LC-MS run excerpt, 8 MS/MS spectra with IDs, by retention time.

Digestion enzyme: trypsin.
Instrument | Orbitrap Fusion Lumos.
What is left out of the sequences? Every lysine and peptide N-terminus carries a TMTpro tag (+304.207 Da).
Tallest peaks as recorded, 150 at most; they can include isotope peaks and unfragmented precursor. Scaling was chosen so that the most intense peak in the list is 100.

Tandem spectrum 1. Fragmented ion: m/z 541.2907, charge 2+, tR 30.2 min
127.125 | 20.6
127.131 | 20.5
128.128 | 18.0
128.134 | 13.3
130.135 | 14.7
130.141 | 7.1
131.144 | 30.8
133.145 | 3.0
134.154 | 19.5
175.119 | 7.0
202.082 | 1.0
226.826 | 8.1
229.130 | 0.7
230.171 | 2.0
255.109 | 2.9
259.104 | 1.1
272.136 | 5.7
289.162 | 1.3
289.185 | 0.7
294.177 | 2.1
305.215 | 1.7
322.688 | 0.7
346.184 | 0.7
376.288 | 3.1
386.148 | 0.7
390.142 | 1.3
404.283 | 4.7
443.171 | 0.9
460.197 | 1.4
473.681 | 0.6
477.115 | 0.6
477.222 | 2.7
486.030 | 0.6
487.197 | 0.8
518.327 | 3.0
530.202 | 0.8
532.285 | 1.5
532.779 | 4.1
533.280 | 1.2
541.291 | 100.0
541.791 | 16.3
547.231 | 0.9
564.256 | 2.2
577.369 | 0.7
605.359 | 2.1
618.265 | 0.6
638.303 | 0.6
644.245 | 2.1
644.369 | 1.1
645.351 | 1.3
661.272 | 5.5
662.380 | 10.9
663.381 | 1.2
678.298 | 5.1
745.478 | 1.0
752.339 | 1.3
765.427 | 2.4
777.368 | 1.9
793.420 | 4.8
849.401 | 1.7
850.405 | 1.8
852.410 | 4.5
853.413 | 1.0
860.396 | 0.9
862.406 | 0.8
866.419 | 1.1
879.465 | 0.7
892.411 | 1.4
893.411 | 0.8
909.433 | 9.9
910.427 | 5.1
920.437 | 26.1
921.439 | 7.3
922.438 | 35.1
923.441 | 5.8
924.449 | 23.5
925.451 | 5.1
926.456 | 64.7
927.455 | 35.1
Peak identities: y1 at 175.119; y2 at 289.162; y4 at 477.222; y5 at 564.256; y6 at 678.298; b1 at 404.283; b2 at 518.327; b3 at 605.359; b4 at 662.380; b5 at 793.420; y2-NH3 at 272.136; y4-NH3 at 460.197; y5-NH3 at 547.231; y6-NH3 at 661.272; b4-H2O at 644.369; b4-NH3 at 645.351; a1 at 376.288; a3 at 577.369; a5 at 765.427; prec-H2O^2 at 532.285; prec-NH3^2 at 532.779; prec^2 at 541.291; NSG internal at 259.104; NSGM internal at 390.142; tag ion at 305.215; reporter ion at 127.125; reporter ion at 127.131; reporter ion at 128.128; reporter ion at 128.134; reporter ion at 130.135; reporter ion at 130.141; reporter ion at 131.144; reporter ion at 133.145; reporter ion at 134.154; prec-NH3^2+i at 533.280; prec^2+i at 541.791; b4+i at 663.381
ID: VNSGMNR [0.99]

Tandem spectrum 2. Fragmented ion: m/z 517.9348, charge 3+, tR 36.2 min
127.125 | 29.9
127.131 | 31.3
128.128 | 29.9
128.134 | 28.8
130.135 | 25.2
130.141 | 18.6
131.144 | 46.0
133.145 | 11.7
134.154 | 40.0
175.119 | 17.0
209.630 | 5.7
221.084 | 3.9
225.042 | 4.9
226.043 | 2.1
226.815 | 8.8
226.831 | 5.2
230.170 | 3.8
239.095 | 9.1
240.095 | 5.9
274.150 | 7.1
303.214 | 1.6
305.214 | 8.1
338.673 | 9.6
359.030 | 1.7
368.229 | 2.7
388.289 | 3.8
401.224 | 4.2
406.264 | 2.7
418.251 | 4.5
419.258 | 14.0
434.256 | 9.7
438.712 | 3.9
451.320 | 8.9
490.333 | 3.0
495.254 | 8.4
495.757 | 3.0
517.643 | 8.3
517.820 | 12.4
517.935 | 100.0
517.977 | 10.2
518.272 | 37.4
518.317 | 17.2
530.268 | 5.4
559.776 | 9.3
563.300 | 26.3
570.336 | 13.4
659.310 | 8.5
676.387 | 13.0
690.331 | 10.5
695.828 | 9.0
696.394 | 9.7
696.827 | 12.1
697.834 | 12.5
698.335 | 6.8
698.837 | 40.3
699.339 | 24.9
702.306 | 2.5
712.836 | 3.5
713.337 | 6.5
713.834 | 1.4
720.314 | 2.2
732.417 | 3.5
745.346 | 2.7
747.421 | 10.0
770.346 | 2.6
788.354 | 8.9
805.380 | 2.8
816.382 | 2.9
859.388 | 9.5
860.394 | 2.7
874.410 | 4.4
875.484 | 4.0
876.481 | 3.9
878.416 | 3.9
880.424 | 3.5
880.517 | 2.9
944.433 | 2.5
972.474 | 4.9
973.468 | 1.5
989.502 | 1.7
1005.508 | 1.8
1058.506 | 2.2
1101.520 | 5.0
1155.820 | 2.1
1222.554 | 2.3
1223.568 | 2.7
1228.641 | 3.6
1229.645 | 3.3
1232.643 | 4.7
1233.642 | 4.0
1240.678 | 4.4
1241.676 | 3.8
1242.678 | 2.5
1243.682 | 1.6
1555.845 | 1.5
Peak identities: y1 at 175.119; y3 at 418.251; y3^2 at 209.630; y4^2 at 274.150; y5^2 at 338.673; y6 at 805.380; y7^2 at 438.712; y8 at 989.502; y8^2 at 495.254; y9^2 at 559.776; b1 at 434.256; b2 at 563.300; b3 at 676.387; b4 at 747.421; b6 at 1005.508; y3-NH3 at 401.224; y4-NH3 at 530.268; y5-NH3 at 659.310; y6-NH3 at 788.354; y7-NH3 at 859.388; y8-NH3 at 972.474; y9-NH3 at 1101.520; a1 at 406.264; prec^3 at 517.935; tag ion at 305.214; reporter ion at 127.125; reporter ion at 127.131; reporter ion at 128.128; reporter ion at 128.134; reporter ion at 130.135; reporter ion at 130.141; reporter ion at 131.144; reporter ion at 133.145; reporter ion at 134.154; y8^2+i at 495.757; prec^3+i at 518.272; y7-NH3+i at 860.394
ID: EELAEEESRR [0.99]

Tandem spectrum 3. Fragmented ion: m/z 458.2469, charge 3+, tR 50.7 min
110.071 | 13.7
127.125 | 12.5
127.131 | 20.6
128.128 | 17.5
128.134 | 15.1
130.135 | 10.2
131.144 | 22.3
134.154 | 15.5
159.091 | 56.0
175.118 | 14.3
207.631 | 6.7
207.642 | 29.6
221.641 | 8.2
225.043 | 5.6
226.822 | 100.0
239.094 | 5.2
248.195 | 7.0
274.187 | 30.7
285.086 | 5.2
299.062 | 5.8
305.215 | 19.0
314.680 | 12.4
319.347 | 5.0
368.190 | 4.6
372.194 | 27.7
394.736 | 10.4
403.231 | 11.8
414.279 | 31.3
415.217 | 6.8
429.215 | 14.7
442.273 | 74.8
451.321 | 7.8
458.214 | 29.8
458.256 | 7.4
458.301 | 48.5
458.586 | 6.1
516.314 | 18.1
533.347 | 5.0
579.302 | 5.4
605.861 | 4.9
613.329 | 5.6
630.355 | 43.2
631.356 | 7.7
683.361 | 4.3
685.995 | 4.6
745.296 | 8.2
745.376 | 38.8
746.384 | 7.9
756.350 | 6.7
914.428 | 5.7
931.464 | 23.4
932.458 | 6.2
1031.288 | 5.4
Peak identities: y1 at 175.118; y2 at 274.187; y3 at 403.231; y4 at 516.314; y5 at 630.355; y6 at 745.376; y7 at 931.464; b1 at 442.273; b1^2 at 221.641; b2^2 at 314.680; b3^2 at 372.194; b4^2 at 429.215; y5-NH3 at 613.329; y7-NH3 at 914.428; a1 at 414.279; Imm-H at 110.071; Imm-W at 159.091; tag ion at 305.215; reporter ion at 127.125; reporter ion at 127.131; reporter ion at 128.128; reporter ion at 128.134; reporter ion at 130.135; reporter ion at 131.144; reporter ion at 134.154; y5+i at 631.356; y6+i at 746.384
ID: HWDNIEVR [0.99]

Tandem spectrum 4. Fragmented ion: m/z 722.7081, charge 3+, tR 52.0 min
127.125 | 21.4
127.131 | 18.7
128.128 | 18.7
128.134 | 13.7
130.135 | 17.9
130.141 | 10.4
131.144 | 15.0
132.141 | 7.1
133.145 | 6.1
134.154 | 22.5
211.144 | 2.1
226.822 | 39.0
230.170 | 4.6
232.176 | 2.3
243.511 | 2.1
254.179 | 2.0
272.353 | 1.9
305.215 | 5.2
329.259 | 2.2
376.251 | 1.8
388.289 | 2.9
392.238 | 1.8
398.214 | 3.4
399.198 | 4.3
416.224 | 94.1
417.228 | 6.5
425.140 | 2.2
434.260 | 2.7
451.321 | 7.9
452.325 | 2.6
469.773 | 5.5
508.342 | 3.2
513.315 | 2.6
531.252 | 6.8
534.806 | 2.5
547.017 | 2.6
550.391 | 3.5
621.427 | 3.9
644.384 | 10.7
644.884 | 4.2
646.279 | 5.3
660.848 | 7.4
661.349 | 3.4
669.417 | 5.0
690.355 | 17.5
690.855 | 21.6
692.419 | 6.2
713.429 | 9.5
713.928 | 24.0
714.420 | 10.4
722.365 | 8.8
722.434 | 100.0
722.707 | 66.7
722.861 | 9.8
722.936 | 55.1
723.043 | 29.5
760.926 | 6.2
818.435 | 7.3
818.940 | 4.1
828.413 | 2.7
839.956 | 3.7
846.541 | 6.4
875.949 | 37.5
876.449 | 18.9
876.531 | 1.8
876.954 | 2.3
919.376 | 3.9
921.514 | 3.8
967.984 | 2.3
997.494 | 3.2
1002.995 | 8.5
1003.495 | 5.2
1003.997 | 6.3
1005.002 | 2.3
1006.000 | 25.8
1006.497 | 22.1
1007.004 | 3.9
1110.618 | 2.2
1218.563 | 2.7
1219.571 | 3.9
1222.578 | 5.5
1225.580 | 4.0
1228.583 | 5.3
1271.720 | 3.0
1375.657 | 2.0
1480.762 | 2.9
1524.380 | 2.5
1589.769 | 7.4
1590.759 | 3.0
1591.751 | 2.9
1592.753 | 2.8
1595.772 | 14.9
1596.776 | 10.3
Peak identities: y4 at 416.224; y5 at 531.252; y6 at 646.279; y9 at 919.376; y12 at 1228.583; b1 at 376.251; b6^2 at 469.773; b12^2 at 760.926; b13^2 at 818.435; b14^2 at 875.949; b16^2 at 967.984; y4-H2O at 398.214; y4-NH3 at 399.198; b6-NH3 at 921.514; prec^3 at 722.707; tag ion at 305.215; reporter ion at 127.125; reporter ion at 127.131; reporter ion at 128.128; reporter ion at 128.134; reporter ion at 130.135; reporter ion at 130.141; reporter ion at 131.144; reporter ion at 132.141; reporter ion at 133.145; reporter ion at 134.154; y4+i at 417.228; prec^3+i at 723.043; b13^2+i at 818.940; b14^2+i at 876.449; b14^2+2i at 876.954
ID: AYSGVRPLVASDDDPSGR [0.90]

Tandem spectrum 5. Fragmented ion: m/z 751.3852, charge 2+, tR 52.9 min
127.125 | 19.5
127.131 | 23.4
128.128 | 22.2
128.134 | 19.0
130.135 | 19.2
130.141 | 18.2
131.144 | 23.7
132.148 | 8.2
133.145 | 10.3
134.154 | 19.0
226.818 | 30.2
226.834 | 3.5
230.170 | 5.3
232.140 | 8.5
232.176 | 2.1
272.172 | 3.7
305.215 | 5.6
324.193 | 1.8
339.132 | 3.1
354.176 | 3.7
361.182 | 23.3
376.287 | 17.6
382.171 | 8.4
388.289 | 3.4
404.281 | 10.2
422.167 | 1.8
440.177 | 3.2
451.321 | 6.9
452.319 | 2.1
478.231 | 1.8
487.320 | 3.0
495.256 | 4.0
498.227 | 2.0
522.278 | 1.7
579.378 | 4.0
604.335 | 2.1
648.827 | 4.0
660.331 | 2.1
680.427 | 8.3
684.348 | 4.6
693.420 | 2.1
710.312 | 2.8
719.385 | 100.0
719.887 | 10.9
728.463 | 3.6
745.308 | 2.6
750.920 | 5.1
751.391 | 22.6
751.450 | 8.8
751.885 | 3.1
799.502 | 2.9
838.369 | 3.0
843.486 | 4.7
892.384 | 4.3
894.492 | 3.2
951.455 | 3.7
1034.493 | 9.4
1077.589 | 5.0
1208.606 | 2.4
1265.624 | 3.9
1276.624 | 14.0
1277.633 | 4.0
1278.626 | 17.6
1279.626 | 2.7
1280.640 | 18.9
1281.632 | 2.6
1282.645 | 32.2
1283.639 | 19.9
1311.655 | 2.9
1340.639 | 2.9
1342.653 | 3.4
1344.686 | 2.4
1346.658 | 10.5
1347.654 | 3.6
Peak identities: y2 at 232.140; y3 at 361.182; y6 at 710.312; y7 at 838.369; y8 at 951.455; b1 at 404.281; y9-CH4SO at 1034.493; b2-CH4SO at 487.320; b4-CH4SO at 728.463; b5-CH4SO at 799.502; b7-CH4SO at 1077.589; a1 at 376.287; prec-CH4SO^2 at 719.385; tag ion at 305.215; reporter ion at 127.125; reporter ion at 127.131; reporter ion at 128.128; reporter ion at 128.134; reporter ion at 130.135; reporter ion at 130.141; reporter ion at 131.144; reporter ion at 132.148; reporter ion at 133.145; reporter ion at 134.154; prec-CH4SO^2+i at 719.887
ID: VM(+15.99)LQAYDEGR [0.99]

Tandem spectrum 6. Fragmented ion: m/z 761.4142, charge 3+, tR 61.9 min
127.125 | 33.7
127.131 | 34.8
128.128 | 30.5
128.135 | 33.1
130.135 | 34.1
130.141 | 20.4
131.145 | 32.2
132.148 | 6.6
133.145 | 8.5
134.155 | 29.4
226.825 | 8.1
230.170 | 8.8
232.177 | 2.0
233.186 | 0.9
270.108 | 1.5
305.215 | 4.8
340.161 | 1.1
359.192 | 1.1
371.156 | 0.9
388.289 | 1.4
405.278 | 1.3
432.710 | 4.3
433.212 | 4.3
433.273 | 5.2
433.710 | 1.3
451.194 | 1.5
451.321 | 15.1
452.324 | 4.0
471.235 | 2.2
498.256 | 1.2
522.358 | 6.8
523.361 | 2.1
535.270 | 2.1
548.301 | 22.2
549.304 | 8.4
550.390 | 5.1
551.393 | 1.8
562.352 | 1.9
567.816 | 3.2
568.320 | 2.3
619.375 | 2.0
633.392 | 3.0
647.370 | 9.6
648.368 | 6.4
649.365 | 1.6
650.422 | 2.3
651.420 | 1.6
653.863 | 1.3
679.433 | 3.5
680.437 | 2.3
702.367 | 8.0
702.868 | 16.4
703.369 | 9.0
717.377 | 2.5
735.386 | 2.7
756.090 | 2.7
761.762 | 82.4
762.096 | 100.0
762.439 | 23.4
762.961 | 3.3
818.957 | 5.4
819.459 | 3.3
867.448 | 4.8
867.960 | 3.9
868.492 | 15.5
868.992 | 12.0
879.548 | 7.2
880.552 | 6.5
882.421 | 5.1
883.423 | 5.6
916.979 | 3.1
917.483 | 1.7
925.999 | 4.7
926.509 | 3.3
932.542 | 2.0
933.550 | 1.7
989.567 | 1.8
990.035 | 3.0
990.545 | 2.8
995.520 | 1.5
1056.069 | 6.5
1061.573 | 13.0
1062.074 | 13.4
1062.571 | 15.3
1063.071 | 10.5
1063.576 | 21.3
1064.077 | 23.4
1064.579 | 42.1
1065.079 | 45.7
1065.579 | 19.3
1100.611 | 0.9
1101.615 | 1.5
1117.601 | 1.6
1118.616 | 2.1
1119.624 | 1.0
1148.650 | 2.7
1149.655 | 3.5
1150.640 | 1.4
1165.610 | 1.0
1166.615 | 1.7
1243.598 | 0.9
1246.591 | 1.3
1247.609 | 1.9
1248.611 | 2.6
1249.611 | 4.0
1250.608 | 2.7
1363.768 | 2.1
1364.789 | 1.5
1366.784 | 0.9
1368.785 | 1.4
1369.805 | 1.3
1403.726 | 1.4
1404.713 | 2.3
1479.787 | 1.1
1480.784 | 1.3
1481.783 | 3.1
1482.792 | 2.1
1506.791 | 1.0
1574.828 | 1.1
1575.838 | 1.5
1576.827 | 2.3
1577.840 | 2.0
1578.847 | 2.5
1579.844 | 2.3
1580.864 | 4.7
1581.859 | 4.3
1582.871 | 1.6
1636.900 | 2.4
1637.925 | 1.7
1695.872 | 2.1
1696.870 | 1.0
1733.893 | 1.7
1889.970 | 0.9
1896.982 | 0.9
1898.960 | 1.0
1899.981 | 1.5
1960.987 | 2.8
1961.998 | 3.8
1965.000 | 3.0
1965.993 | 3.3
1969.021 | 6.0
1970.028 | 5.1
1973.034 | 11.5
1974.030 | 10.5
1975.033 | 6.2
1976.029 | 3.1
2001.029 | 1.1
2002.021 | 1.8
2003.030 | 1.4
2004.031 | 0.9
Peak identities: y1 at 451.321; y2 at 522.358; y3 at 650.422; y6 at 932.542; y7 at 989.567; b2 at 535.270; b4 at 735.386; b5 at 882.421; b8 at 1165.610; y3-NH3 at 633.392; y8-NH3 at 1100.611; b4-H2O at 717.377; b8-CH4SO at 1101.615; tag ion at 305.215; reporter ion at 127.125; reporter ion at 127.131; reporter ion at 128.128; reporter ion at 128.135; reporter ion at 130.135; reporter ion at 130.141; reporter ion at 131.145; reporter ion at 132.148; reporter ion at 133.145; reporter ion at 134.155; y1+i at 452.324; y2+i at 523.361; y3+i at 651.420; b5+i at 883.423; y6+i at 933.550
ID: DDLSM(+15.99)IAVQGPNAQAK [0.90]
Likely interfering peptide: QDVPSFRPGDTVEVK, charge 3, m/z 761.43; its peaks: b2 at 548.301; y2 at 550.390; b3 at 647.370; y3 at 679.433; y5 at 879.548; y8 at 1148.650; b10 at 1403.726

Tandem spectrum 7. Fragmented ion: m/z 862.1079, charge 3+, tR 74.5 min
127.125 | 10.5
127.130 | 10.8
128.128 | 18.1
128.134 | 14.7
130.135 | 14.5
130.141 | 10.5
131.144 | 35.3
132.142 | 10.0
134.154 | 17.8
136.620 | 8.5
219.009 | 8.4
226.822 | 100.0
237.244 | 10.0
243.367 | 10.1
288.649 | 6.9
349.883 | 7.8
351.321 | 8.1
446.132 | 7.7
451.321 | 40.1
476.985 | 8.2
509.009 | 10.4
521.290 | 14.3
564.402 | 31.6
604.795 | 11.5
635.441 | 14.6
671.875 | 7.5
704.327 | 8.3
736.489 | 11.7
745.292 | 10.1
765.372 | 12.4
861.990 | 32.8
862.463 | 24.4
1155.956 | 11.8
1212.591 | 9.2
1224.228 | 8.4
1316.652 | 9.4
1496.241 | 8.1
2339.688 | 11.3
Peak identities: y1 at 451.321; y2 at 564.402; y3 at 635.441; y4 at 736.489; b2 at 521.290; b4 at 765.372; reporter ion at 127.125; reporter ion at 127.130; reporter ion at 128.128; reporter ion at 128.134; reporter ion at 130.135; reporter ion at 130.141; reporter ion at 131.144; reporter ion at 132.142; reporter ion at 134.154
ID: SEPM(+15.99)LNDTESYFNTAIK [0.90]

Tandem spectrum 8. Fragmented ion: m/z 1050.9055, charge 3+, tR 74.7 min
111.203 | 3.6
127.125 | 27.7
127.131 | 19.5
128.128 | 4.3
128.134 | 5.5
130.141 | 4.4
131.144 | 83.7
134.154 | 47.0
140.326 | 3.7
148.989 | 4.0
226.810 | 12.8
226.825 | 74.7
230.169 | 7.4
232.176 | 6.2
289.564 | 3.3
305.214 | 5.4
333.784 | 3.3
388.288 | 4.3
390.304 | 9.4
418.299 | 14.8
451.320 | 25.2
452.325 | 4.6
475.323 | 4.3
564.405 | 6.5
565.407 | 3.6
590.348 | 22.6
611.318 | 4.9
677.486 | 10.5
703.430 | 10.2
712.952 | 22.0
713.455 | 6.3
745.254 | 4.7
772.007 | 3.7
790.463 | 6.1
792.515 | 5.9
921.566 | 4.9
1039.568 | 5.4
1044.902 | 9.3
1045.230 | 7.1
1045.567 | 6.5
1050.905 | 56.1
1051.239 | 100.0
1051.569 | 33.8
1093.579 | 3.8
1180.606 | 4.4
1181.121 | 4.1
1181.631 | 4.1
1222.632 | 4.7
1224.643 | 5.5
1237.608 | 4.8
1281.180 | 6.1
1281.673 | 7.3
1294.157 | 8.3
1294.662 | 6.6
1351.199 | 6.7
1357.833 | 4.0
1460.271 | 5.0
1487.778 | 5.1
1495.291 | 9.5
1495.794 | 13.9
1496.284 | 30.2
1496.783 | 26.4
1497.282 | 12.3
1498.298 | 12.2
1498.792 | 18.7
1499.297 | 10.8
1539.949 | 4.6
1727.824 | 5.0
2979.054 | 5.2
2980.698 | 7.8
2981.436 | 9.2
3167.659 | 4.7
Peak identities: y1 at 451.320; y2 at 564.405; y3 at 677.486; y4 at 792.515; y5 at 921.566; y7^2 at 712.952; y17^2 at 1224.643; y18^2 at 1281.180; b1 at 418.299; b2 at 475.323; b3 at 590.348; b4 at 703.430; b5 at 790.463; b18^2 at 1237.608; b19^2 at 1294.157; a1 at 390.304; prec-H2O^3 at 1044.902; prec^3 at 1050.905; tag ion at 305.214; reporter ion at 127.125; reporter ion at 127.131; reporter ion at 128.128; reporter ion at 128.134; reporter ion at 130.141; reporter ion at 131.144; reporter ion at 134.154; y1+i at 452.325; y2+i at 565.407; y7^2+i at 713.455; prec-H2O^3+i at 1045.230; prec-H2O^3+2i at 1045.567; prec^3+i at 1051.239; prec^3+2i at 1051.569; y18^2+i at 1281.673; b19^2+i at 1294.662
ID: IGDISTSNEMSTADAKEDLIK [0.99]